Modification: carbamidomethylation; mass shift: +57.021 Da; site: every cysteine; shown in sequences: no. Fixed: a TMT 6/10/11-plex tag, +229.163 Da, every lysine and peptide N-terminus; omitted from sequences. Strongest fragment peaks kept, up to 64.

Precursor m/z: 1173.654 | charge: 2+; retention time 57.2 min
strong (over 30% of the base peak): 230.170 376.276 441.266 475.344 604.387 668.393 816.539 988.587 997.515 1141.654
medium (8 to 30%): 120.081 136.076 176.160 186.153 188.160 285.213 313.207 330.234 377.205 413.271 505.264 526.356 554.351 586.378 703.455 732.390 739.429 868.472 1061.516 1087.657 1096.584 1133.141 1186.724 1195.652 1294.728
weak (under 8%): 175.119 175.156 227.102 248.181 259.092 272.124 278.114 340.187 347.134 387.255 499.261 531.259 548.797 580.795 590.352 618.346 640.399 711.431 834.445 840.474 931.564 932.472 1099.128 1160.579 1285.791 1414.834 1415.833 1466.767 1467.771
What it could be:
* M(ox)QINAEEVVVGDLVEVK: 99%
Mods: oxidation on M1
Intensity explained: 76%
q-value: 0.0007
Species: Mus musculus
Annotation: 230.170 (intact tag), 272.124 (VGD internal), 376.276 (y1), 377.205 (b1), 441.266 (b2-CH4SO), 475.344 (y2), 505.264 (b2), 554.351 (b3-CH4SO), 586.378 (y3-H2O), 590.352 (a3), 604.387 (y3), 618.346 (b3), 668.393 (b4-CH4SO), 703.455 (y4), 732.390 (b4), 739.429 (b5-CH4SO), 816.539 (y5), 868.472 (b6-CH4SO), 931.564 (y6), 932.472 (b6), 988.587 (y7), 997.515 (b7-CH4SO), 1061.516 (b7), 1087.657 (y8), 1096.584 (b8-CH4SO), 1141.654 (precursor-CH4SO++), 1160.579 (b8), 1186.724 (y9), 1195.652 (b9-CH4SO), 1285.791 (y10), 1294.728 (b10-CH4SO), 1414.834 (y11), 1415.833 (y11 13C), 1466.767 (b12-CH4SO), 1467.771 (b12-CH4SO 13C)

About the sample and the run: Sample origin: Mus musculus. The sample: strain: C57BL/6 background; material: tibialis anterior muscle; health: mixed: healthy and Duchenne muscular dystrophy models; time: 16 weeks of age; multiplexed genotypes: wild type, mdx, mdx52 (3 mice each); fraction: IEF fraction 20. Digest: trypsin. Acquisition details: instrument Q Exactive, fragmentation HCD.